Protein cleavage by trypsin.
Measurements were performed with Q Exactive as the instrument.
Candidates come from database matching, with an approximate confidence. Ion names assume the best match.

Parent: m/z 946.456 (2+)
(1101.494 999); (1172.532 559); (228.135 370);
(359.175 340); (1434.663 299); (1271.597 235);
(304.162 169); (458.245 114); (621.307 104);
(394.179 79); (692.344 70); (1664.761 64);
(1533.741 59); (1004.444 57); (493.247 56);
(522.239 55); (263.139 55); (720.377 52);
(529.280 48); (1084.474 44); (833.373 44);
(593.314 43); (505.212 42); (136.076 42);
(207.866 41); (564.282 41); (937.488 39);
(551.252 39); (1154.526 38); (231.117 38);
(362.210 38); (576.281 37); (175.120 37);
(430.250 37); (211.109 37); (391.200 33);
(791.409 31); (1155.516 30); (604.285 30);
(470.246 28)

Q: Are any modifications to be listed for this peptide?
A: Negative.

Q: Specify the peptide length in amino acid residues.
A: Number of residues: 18.

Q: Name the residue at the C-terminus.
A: Residue: arginine (R).

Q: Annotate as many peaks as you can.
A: 175.120 (y1), 304.162 (y2), 833.373 (y8), 1004.444 (y10), 1101.494 (y11), 551.252 (y11²⁺), 1172.532 (y12), 1271.597 (y13), 1434.663 (y14), 1533.741 (y15), 1664.761 (y16), 228.135 (b2), 359.175 (b3), 458.245 (b4), 621.307 (b5), 720.377 (b6), 791.409 (b7), 1084.474 (y11-NH3), 1154.526 (y12-H2O), 1155.516 (y12-NH3), 211.109 (b2-NH3), 604.285 (b5-NH3), 430.250 (a4), 593.314 (a5), 231.117 (internal MV), 263.139 (internal VY), 362.210 (internal VYV), 394.179 (internal MVY), 493.247 (internal MVYV), 522.239 (internal QMVY), 136.076 (immonium Y)

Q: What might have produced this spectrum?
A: VQMVYVAPGNGGTAQDER (confidence 99%)

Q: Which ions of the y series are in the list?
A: y1, y2, y8, y10, y11, y12, y13, y14, y15 and y16.

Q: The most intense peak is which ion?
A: m/z 1101.494 corresponds to y11, i.e. the last 11 residues (PGNGGTAQDER), charge 1+.

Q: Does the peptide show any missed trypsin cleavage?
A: Zero.

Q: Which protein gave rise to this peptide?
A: Phosphoribosylamine--glycine ligase (purD, A0AA88Z5N1, Burkholderia cepacia), residues 25 to 42; number of other genes with the same peptide: 1.